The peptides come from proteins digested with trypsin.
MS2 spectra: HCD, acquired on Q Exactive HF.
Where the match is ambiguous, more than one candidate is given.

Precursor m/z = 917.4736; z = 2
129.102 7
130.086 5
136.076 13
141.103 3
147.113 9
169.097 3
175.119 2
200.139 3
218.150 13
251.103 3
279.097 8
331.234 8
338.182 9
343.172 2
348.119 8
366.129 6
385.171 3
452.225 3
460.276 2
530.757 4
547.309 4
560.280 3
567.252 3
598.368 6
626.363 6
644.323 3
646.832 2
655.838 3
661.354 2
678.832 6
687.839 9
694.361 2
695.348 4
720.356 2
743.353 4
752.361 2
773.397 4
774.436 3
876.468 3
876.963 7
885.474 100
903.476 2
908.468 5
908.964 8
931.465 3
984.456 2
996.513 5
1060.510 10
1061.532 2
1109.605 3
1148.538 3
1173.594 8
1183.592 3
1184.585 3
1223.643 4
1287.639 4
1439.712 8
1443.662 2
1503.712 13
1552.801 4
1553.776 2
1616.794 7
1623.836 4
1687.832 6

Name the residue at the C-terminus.
Lysine (K)

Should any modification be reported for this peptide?
Yes. To report: oxidation on M7.

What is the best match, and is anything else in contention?
RGELGIM(+15.99)GTELNSELAK
Confidence: 99%

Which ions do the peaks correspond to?
- 147.113: y1
- 218.150: y2
- 331.234: y3
- 460.276: y4
- 547.309: y5
- 661.354: y6
- 774.436: y7
- 903.476: y8
- 343.172: b3
- 626.363: b6
- 773.397: b7
- 931.465: b9
- 1060.510: b10
- 530.757: b10 2+
- 1173.594: b11
- 1287.639: b12
- 644.323: b12 2+
- 687.839: b13 2+
- 1503.712: b14
- 752.361: b14 2+
- 1616.794: b15
- 1687.832: b16
- 129.102: y1-H2O
- 130.086: y1-NH3
- 200.139: y2-H2O
- 885.474: y8-H2O
- 996.513: b10-CH4SO
- 1223.643: b12-CH4SO
- 678.832: b13-H2O 2+
- 1439.712: b14-CH4SO
- 743.353: b14-H2O 2+
- 1552.801: b15-CH4SO
- 1623.836: b16-CH4SO
- 598.368: a6
- 908.468: precursor-H2O 2+
- 908.964: precursor-NH3 2+

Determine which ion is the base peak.
The annotation at m/z 885.474 is y8-H2O, which stands for the last 8 residues (ELNSELAK), charge 1+ after loss of water.

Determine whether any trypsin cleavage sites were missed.
The enzyme failed to cut after R1, giving a count of 1.